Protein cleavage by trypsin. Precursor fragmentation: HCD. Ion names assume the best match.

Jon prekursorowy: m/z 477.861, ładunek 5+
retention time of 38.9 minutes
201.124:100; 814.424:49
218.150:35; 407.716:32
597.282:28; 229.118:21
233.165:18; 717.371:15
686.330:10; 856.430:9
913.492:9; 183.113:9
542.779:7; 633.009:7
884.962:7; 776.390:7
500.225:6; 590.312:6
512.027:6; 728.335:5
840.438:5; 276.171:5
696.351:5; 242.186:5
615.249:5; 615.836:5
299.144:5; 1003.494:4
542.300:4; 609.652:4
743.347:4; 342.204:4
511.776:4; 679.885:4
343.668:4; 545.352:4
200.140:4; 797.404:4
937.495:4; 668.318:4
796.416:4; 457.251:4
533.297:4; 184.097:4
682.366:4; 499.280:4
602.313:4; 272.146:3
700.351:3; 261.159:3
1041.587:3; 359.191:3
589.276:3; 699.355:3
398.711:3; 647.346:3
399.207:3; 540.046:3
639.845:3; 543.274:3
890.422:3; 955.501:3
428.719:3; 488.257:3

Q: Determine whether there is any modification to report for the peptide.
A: No, none to report.

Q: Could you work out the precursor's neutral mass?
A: 2384.269 Da, where the mass equals 5 times (m/z − 1.00728).

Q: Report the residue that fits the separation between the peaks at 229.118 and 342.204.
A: gap=113.086; residue=leucine or isoleucine (L/I); residue mass=113.084

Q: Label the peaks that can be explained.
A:
y2-H2O: 200.140
a2: 201.124
y2: 218.150
b2: 229.118
LF-CO internal: 233.165
LK internal: 242.186
LF internal: 261.159
y7^3: 272.146
FK internal: 276.171
b3: 342.204
y6^2: 359.191
y7-H2O^2: 398.711
y7-NH3^2: 399.207
y7^2: 407.716
y8^2: 457.251
y13^3: 499.280
b10^2: 542.779
y16^3: 590.312
PPRMD internal: 597.282
y5-H2O: 602.313
y17^3: 633.009
PPRMDA internal: 668.318
y12^2: 679.885
y6-H2O: 699.355
y6-NH3: 700.351
y6: 717.371
y7-H2O: 796.416
y7-NH3: 797.404
y7: 814.424
y16^2: 884.962
y8: 913.492
y9: 1041.587

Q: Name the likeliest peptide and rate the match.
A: DLLFKDSAHGFLKVPPRMDAK (99%)

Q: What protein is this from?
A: Serotransferrin (TF, P02787), residues 311 to 331.

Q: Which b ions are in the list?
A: b2, b3 and b10.

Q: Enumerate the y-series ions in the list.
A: y2, y6, y7, y8, y9, y12, y13, y16 and y17.